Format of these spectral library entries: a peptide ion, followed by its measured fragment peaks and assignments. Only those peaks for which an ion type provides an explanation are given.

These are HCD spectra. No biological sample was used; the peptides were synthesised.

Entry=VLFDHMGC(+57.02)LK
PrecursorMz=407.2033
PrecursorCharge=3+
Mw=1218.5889
# Mass | Height | assignment
110.071 | 5 | immonium H
120.081 | 10 | immonium F
129.102 | 6 | y(1)-H2O
130.086 | 4 | y(1)-NH3
147.113 | 9 | y(1)
185.165 | 41 | a(2)
213.160 | 11 | b(2)
233.165 | 8 | int. LF-CO
235.108 | 2 | int. FD-CO
253.093 | 2 | int. DH
260.197 | 3 | y(2)
261.160 | 3 | int. LF
263.102 | 2 | int. FD
269.107 | 1 | int. HM
349.099 | 1 | int. MGC(+57.02)
373.178 | 41 | y(6) 2+
376.186 | 2 | int. LFD
400.161 | 9 | int. FDH
420.227 | 1 | y(3)
421.686 | 3 | y(7)-H2O 2+
430.691 | 22 | y(7) 2+
477.249 | 16 | y(4)
495.220 | 15 | y(8)-H2O 2+
504.225 | 100 | y(8) 2+
513.245 | 2 | int. LFDH
531.202 | 2 | int. FDHM
551.762 | 4 | y(9)-H2O 2+
560.767 | 77 | y(9) 2+
608.289 | 18 | y(5)
745.348 | 10 | y(6)
860.375 | 11 | y(7)
1007.444 | 2 | y(8)
Confidence in the match: 99%

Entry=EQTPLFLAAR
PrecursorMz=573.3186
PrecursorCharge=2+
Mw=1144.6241
# Mass | Height | assignment
120.081 | 3 | immonium F
175.119 | 5 | y(1)
240.098 | 27 | b(2)-H2O
241.079 | 4 | b(2)-NH3
246.156 | 10 | y(2)
258.108 | 25 | b(2)
300.170 | 7 | y(3)-NH3
317.193 | 29 | y(3)
341.145 | 36 | b(3)-H2O
359.155 | 18 | b(3)
394.245 | 70 | y(7) 2+
430.278 | 32 | y(4)
435.763 | 12 | y(8)-H2O 2+
438.198 | 5 | b(4)-H2O
444.768 | 26 | y(8) 2+
459.259 | 3 | int. TPLF
551.283 | 20 | b(5)-H2O
564.315 | 32 | precursor-H2O 2+
577.345 | 31 | y(5)
690.428 | 8 | y(6)
698.350 | 14 | b(6)-H2O
787.482 | 100 | y(7)
811.436 | 6 | b(7)-H2O
888.530 | 39 | y(8)
Confidence in the match: 99%

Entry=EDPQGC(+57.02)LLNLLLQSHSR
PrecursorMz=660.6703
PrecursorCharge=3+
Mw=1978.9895
# Mass | Height | assignment
217.081 | 2 | a(2)
226.118 | 9 | int. PQ
227.066 | 4 | b(2)-H2O
245.077 | 4 | b(2)
262.149 | 2 | y(2)
324.118 | 1 | b(3)-H2O
331.141 | 1 | int. GC(+57.02)L
341.145 | 2 | int. DPQ
364.196 | 3 | y(6) 2+
399.208 | 2 | y(3)
420.735 | 2 | y(7) 2+
452.177 | 2 | b(4)-H2O
470.188 | 1 | b(4)
486.241 | 5 | y(4)
509.196 | 2 | b(5)-H2O
534.303 | 3 | y(9) 2+
556.252 | 1 | int. PQGC(+57.02)L
579.313 | 100 | y(15) 3+
590.843 | 5 | y(10) 2+
614.300 | 8 | y(5)
617.659 | 2 | y(16) 3+
647.384 | 6 | y(11) 2+
654.999 | 1 | precursor-NH3 3+
669.342 | 1 | int. PQGC(+57.02)LL
727.389 | 14 | y(6)
747.403 | 2 | y(13)-NH3 2+
755.911 | 28 | y(13) 2+
810.927 | 1 | y(14)-H2O 2+
811.429 | 4 | y(14)-NH3 2+
819.941 | 5 | y(14) 2+
820.440 | 6 | y(14) 2+ isotope
840.470 | 6 | y(7)
859.956 | 2 | y(15)-NH3 2+
868.467 | 18 | y(15) 2+
953.549 | 1 | y(8)
1067.587 | 2 | y(9)
1180.673 | 1 | y(10)
Confidence in the match: 99%